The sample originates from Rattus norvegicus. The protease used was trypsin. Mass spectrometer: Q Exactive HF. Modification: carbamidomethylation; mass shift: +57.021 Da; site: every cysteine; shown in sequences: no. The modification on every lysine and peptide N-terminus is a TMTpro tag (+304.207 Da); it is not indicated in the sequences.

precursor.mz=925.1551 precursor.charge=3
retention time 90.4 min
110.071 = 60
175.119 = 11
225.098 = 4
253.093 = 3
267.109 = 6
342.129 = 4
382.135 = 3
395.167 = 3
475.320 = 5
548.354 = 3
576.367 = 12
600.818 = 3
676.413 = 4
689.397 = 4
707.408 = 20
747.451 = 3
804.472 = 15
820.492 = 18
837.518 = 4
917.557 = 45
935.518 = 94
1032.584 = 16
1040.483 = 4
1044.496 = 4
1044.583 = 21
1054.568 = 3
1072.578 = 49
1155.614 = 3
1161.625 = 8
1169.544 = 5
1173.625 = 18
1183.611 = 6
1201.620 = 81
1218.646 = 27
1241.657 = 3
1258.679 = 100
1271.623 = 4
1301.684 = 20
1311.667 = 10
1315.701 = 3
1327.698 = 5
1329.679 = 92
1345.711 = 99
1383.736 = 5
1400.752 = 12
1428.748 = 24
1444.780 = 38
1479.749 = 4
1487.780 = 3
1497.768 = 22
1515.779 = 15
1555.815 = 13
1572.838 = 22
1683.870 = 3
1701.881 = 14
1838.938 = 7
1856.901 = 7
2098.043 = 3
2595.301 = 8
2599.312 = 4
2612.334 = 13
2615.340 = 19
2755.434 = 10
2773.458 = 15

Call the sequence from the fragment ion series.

The precursor sits at m/z 925.1551 with charge 3+, so the neutral mass is 2772.443 Da.

For the y series, read from the C-terminus and start from water plus a proton (19.018):
y1 175.119: +156.101 = R
y? 548.354: +373.235 = a gap (residues unknown)
y? 676.413: +128.059 = Q
y? 747.451: +71.038 = A
y? 804.472: +57.021 = G
y? 917.557: +113.085 = L/I
y? 1032.584: +115.027 = D
y? 1161.625: +129.041 = E
y? 1258.679: +97.054 = P
y? 1345.711: +87.032 = S
y? 1444.780: +99.069 = V
y? 1572.838: +128.058 = Q
y? 1701.881: +129.043 = E
y? 1838.938: +137.057 = H
Whole peptide (MH+) minus the last y ion: 934.51 = a gap (residues unknown)

Reading from the N-terminal end, the b series starts at a proton (1.007):
b2 475.320: +474.313 = possibly A + V, or G + L/I, after taking off the terminal +304.21
b3 576.367: +101.047 = T
b4 707.408: +131.041 = M
b5 820.492: +113.084 = L/I
b6 935.518: +115.026 = D
b7 1072.578: +137.060 = H
b8 1201.620: +129.042 = E
b9 1329.679: +128.059 = Q
b10 1428.748: +99.069 = V
b11 1515.779: +87.031 = S
b? 1856.901: +341.122 = a gap (residues unknown)
b? 2098.043: +241.142 = possibly L/I + Q

Together the steps give <474.313>TMLDHEQVSPEDLGAQ<373.235>R, with each open stretch written as its mass. L = Leu or Ile.

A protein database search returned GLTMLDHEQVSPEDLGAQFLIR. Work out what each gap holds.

474.313: (+304.21)-GL, 474.313 by calculation
373.235: FLI, 373.237 by calculation
The whole peptide comes to 2772.444 Da, against 2772.443 measured.

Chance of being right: 99%
Marked peaks:
110.071	imm. H
175.119	y1
225.098	int DH-CO
253.093	int DH
267.109	int HE
342.129	int PED
382.135	int DHE
395.167	int HEQ
475.320	b2
548.354	y4
576.367	b3
676.413	y5
689.397	b4-H2O
707.408	b4
747.451	y6
804.472	y7
820.492	b5
917.557	y8
935.518	b6
1032.584	y9
1044.583	a7
1054.568	b7-H2O
1072.578	b7
1161.625	y10
1173.625	a8
1183.611	b8-H2O
1201.620	b8
1241.657	y11-NH3
1258.679	y11
1301.684	a9
1311.667	b9-H2O
1327.698	y12-H2O
1329.679	b9
1345.711	y12
1400.752	a10
1428.748	b10
1444.780	y13
1487.780	a11
1497.768	b11-H2O
1515.779	b11
1555.815	y14-NH3
1572.838	y14
1683.870	y15-H2O
1701.881	y15
1838.938	y16
1856.901	b14
2098.043	b17
2773.458	p